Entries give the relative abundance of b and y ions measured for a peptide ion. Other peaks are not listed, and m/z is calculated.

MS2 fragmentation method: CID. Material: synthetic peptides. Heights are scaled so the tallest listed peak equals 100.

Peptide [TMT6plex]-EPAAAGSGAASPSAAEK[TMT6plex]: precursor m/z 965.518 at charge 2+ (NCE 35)
359.213, 25 "b1"
376.276, 44 "y1"
456.266, 4 "b2"
505.318, 19 "y2"
527.303, 12 "b3"
530.795, 2 "y9 2+"
576.355, 14 "y3"
598.340, 24 "b4"
631.333, 3 "y12 2+"
647.393, 7 "y4"
669.377, 22 "b5"
702.370, 1 "y14 2+"
726.398, 10 "b6"
734.425, 6 "y5"
737.889, 2 "y15 2+"
786.415, 27 "y16 2+"
813.430, 18 "b7"
831.477, 100 "y6"
870.452, 14 "b8"
918.509, 49 "y7"
941.489, 29 "b9"
989.547, 21 "y8"
1012.526, 24 "b10"
1060.584, 9 "y9"
1099.558, 42 "b11"
1117.605, 21 "y10"
1196.611, 2 "b12"
1204.637, 11 "y11"
1261.659, 34 "y12"
1283.643, 3 "b13"
1332.696, 19 "y13"
1354.680, 5 "b14"
1403.733, 9 "y14"
1425.717, 9 "b15"
1474.770, 1 "y15"
1554.760, 16 "b16"
1571.823, 45 "y16"

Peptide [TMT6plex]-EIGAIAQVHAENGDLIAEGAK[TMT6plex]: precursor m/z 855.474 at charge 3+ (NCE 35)
359.213, 6 "b1"
376.276, 15 "y1"
447.313, 8 "y2"
472.297, 6 "b2"
504.334, 46 "y3"
529.318, 2 "b3"
551.819, 2 "y9 2+"
574.835, 59 "b9 2+"
600.355, 12 "b4"
610.353, 43 "b10 2+"
633.377, 33 "y4"
673.362, 1 "y11 2+"
674.875, 34 "b11 2+"
704.414, 100 "y5"
708.880, 2 "y12 2+"
713.440, 23 "b5"
731.896, 23 "b12 2+"
760.407, 16 "b13 2+"
777.410, 24 "y13 2+"
784.477, 14 "b6"
817.498, 96 "y6"
826.944, 10 "y14 2+"
874.462, 72 "b15 2+"
912.535, 26 "b7"
926.492, 6 "y16 2+"
930.582, 77 "y7"
966.523, 47 "b17 2+"
983.034, 5 "y17 2+"
1011.604, 43 "b8"
1031.044, 48 "b18 2+"
1045.609, 9 "y8"
1047.063, 6 "y19 2+"
1059.555, 16 "b19 2+"
1095.074, 21 "b20 2+"
1102.631, 17 "y9"
1103.605, 16 "y20 2+"
1148.662, 7 "b9"
1216.673, 16 "y10"
1219.700, 3 "b10"
1345.716, 16 "y11"
1348.742, 1 "b11"
1416.753, 20 "y12"
1553.812, 5 "y13"

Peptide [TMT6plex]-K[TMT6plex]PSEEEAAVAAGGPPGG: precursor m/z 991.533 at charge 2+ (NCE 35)
327.166, 56 "y4"
384.188, 7 "y5"
441.209, 14 "y6"
512.246, 14 "y7"
583.283, 20 "y8"
587.428, 21 "b1"
650.861, 57 "b8 2+"
682.352, 7 "y9"
684.481, 2 "b2"
700.395, 73 "b9 2+"
735.914, 100 "b10 2+"
753.389, 6 "y10"
771.513, 76 "b3"
799.943, 69 "b12 2+"
824.426, 1 "y11"
876.980, 24 "b14 2+"
900.555, 7 "b4"
925.507, 2 "b15 2+"
953.469, 2 "y12"
1029.598, 5 "b5"
1158.641, 7 "b6"
1229.678, 8 "b7"
1298.586, 2 "y15"
1300.715, 15 "b8"
1395.639, 3 "y16"
1399.783, 25 "b9"
1470.820, 11 "b10"
1541.858, 12 "b11"
1598.879, 3 "b12"
1655.901, 21 "b13"

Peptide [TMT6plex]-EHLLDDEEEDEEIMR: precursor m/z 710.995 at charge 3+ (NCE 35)
305.182, 15 "b3 2+"
306.159, 14 "y2"
359.213, 5 "b1"
361.724, 15 "b4 2+"
419.243, 46 "y3"
461.203, 2 "y7 2+"
476.750, 100 "b6 2+"
496.272, 46 "b2"
541.272, 51 "b7 2+"
548.286, 17 "y4"
605.793, 77 "b8 2+"
609.356, 35 "b3"
647.759, 2 "y10 2+"
670.314, 61 "b9 2+"
677.329, 23 "y5"
722.440, 15 "b4"
727.828, 33 "b10 2+"
761.814, 3 "y12 2+"
792.356, 79 "y6"
818.356, 7 "y13 2+"
837.467, 10 "b5"
856.870, 53 "b12 2+"
913.412, 32 "b13 2+"
921.398, 52 "y7"
952.494, 10 "b6"
978.933, 12 "b14 2+"
1050.441, 34 "y8"
1081.536, 8 "b7"
1179.483, 12 "y9"
1210.579, 3 "b8"
1294.510, 7 "y10"
1409.537, 12 "y11"
1522.621, 2 "y12"

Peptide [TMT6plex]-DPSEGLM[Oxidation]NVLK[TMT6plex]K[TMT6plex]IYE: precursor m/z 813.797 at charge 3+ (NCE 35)
345.197, 40 "b1"
781.466, 20 "y4"
1048.097, 100 "y14 2+"

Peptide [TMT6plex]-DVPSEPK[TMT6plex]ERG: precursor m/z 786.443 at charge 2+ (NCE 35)
345.197, 27 "b1"
408.250, 3 "y5 2+"
444.266, 17 "b2"
516.288, 2 "y7 2+"
541.318, 2 "b3"
564.814, 14 "y8 2+"
606.355, 2 "b7 2+"
614.348, 100 "y9 2+"
628.350, 3 "b4"
670.877, 3 "b8 2+"
718.441, 2 "y4"
748.927, 16 "b9 2+"
757.393, 28 "b5"
815.494, 32 "y5"
944.536, 2 "y6"
1031.568, 4 "y7"
1128.621, 45 "y8"
1211.704, 1 "b7"
1227.689, 14 "y9"
1340.746, 3 "b8"

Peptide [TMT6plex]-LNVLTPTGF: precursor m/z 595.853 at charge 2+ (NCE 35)
343.254, 1 "b1"
421.208, 81 "y4"
457.297, 2 "b2"
522.256, 21 "y5"
556.366, 6 "b3"
635.340, 2 "y6"
669.450, 17 "b4"
734.408, 3 "y7"
770.497, 100 "b5"
968.598, 5 "b7"
1025.619, 2 "b8"

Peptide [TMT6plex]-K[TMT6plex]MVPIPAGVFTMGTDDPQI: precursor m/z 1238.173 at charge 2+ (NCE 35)
357.213, 1 "y3"
472.240, 1 "y4"
587.267, 6 "y5"
676.430, 7 "b9 2+"
718.469, 10 "b2"
745.336, 3 "y7"
749.965, 10 "b10 2+"
800.488, 10 "b11 2+"
817.537, 29 "b3"
866.009, 3 "b12 2+"
876.377, 2 "y8"
894.519, 4 "b13 2+"
914.590, 3 "b4"
945.043, 3 "b14 2+"
977.424, 8 "y9"
1002.557, 23 "b15 2+"
1027.674, 52 "b5"
1060.070, 100 "b16 2+"
1108.597, 4 "b17 2+"
1124.493, 6 "y10"
1172.626, 9 "b18 2+"
1195.764, 7 "b7"
1252.785, 2 "b8"
1351.620, 14 "y13"
1448.673, 17 "y14"
1498.922, 10 "b10"
1599.970, 6 "b11"
1658.809, 6 "y16"
1731.010, 8 "b12"
1757.878, 2 "y17"
1788.032, 2 "b13"
1888.918, 2 "y18"

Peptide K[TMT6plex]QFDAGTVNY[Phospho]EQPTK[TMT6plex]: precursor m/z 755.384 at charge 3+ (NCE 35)
287.692, 2 "y3 2+"
317.200, 1 "b3 2+"
351.721, 1 "y4 2+"
376.276, 12 "y1"
410.232, 1 "b5 2+"
416.242, 1 "y5 2+"
477.323, 3 "y2"
486.324, 3 "b2"
489.266, 5 "b7 2+"
537.757, 2 "y6 2+"
538.801, 10 "b8 2+"
574.376, 95 "y3"
594.779, 12 "y7 2+"
595.822, 6 "b9 2+"
633.392, 5 "b3"
644.313, 6 "y8 2+"
694.837, 6 "y9 2+"
702.435, 26 "y4"
717.337, 29 "b10 2+"
723.347, 45 "y10 2+"
748.419, 4 "b4"
781.858, 17 "b11 2+"
816.379, 3 "y12 2+"
819.456, 8 "b5"
831.477, 12 "y5"
845.887, 100 "b12 2+"
876.478, 2 "b6"
889.914, 2 "y13 2+"
894.414, 4 "b13 2+"
944.938, 2 "b14 2+"
953.943, 1 "y14 2+"
977.525, 5 "b7"
1074.507, 5 "y6"
1076.594, 10 "b8"
1188.550, 10 "y7"
1190.637, 3 "b9"
1562.709, 2 "b11"